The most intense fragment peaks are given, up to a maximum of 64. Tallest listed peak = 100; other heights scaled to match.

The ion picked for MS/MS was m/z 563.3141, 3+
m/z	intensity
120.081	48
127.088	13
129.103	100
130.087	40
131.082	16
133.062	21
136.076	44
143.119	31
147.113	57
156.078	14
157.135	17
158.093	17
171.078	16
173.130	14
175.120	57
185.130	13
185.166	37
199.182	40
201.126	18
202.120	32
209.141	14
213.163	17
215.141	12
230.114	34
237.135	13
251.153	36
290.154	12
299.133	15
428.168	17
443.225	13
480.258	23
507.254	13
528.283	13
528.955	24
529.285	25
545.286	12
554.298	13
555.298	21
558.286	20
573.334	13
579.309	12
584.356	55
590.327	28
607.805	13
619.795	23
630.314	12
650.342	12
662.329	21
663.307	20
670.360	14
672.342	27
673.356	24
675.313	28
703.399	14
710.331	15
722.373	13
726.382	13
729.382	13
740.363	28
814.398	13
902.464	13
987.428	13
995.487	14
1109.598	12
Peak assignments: 147.113 y1; 173.130 y3^2; 1109.598 y11; 555.298 y11^2; 230.114 b2; 480.258 b4; 558.286 b11^2; 672.342 b13^2; 129.103 y1-H2O; 130.087 y1-NH3; 131.082 a1; 202.120 a2
ID: (cam)-TALHVAAAEGHVEVVK
Assignment confidence: very low
Observed mass: 1686.920 Da

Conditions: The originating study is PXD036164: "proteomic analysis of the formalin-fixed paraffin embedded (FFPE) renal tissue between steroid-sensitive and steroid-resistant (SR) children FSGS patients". Taxonomy: Homo sapiens. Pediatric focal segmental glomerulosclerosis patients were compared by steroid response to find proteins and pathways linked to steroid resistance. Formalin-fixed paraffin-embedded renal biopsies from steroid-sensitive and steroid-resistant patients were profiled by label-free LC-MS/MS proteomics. Recorded for this sample: material: kidney biopsy, formalin-fixed paraffin-embedded; clinical group: focal segmental glomerulosclerosis (children). The digesting enzyme was trypsin. Spectra were acquired by HCD fragmentation; the instrument was Q Exactive HF.